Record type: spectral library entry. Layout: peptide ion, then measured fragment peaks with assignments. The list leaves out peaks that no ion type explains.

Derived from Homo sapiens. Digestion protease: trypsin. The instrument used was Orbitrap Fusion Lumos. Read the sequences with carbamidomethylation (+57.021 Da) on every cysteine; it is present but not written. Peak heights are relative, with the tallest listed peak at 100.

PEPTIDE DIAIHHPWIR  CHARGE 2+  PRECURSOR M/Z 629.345
159.090 7 imm(W)
175.118 19 y1
201.122 40 a2
229.117 41 b2
247.128 5 HH-CO internal
251.149 6 IH internal
275.124 13 HH internal
300.154 57 b3
322.185 7 AIH internal
354.699 9 y5²⁺
388.205 4 IHH internal
413.236 6 b4
423.228 29 y6²⁺
474.281 4 y3
479.770 8 y7²⁺
515.289 22 y8²⁺
522.301 9 a5
550.297 22 b5
554.306 7 y4-NH3
571.333 100 y4
620.830 5 parent-NH3²⁺
659.360 10 a6
687.356 14 b6
691.371 4 y5-NH3
708.391 83 y5
845.450 85 y6
1029.569 18 y8
Confidence in the match: confident

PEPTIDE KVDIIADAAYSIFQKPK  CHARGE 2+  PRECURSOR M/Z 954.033
244.165 68 y2
276.134 34 FQ internal
325.187 18 b3-H2O
343.197 46 b3
372.261 34 y3
428.287 41 a4
456.281 52 b4
500.318 18 y4
541.370 50 a5
569.367 24 b5
640.406 25 b6
647.389 34 y5
755.427 25 b7
847.513 17 y7
897.501 28 b9
1010.568 33 y8
1060.576 19 b10
1081.598 28 y9
1147.598 21 b11
1152.634 37 y10
1260.673 23 b12
1267.658 55 y11
1338.701 100 y12
1451.781 68 y13
1564.888 18 y14
1679.904 25 y15
Confidence in the match: confident

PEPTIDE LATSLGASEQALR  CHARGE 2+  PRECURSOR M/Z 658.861
157.133 11 a2
175.118 10 y1
185.128 19 b2
355.198 15 b4-H2O
703.374 21 y6
774.411 18 y7
831.433 100 y8
944.518 26 y9
1031.550 21 y10
1132.596 18 y11
Confidence in the match: confident

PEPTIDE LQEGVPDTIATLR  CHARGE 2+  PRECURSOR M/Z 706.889
175.118 5 y1
187.070 3 EG internal
225.123 7 b2-NH3
242.149 20 b2
258.108 5 QE internal
286.139 6 EGV internal
315.130 4 QEG internal
369.177 4 GVPD internal
371.191 4 b3
414.199 4 QEGV internal
428.215 5 b4
674.420 12 y6
886.499 100 y8
985.563 5 y9
1042.586 18 y10
1153.616 4 y11-H2O
1171.631 30 y11
Confidence in the match: confident

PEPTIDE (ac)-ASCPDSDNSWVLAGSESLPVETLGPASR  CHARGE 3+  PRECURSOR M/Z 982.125
230.059 3 SC-H2O internal
248.070 3 SC internal
326.172 3 PVE internal
343.109 7 b3-H2O
415.147 5 PDSD internal
430.241 9 y4
487.264 19 y5
513.784 4 y10²⁺
529.191 5 PDSDN internal
600.347 5 y6
616.223 3 PDSDNS internal
701.396 10 y7
830.438 11 y8
929.506 4 y9
958.328 3 b9-H2O
976.335 4 b9
1008.551 3 y10-H2O
1026.560 100 y10
1139.644 8 y11
1226.676 14 y12
1355.715 5 y13
1442.749 5 y14
1499.772 18 y15
1570.811 10 y16
1683.889 8 y17
1782.959 3 y18
Confidence in the match: confident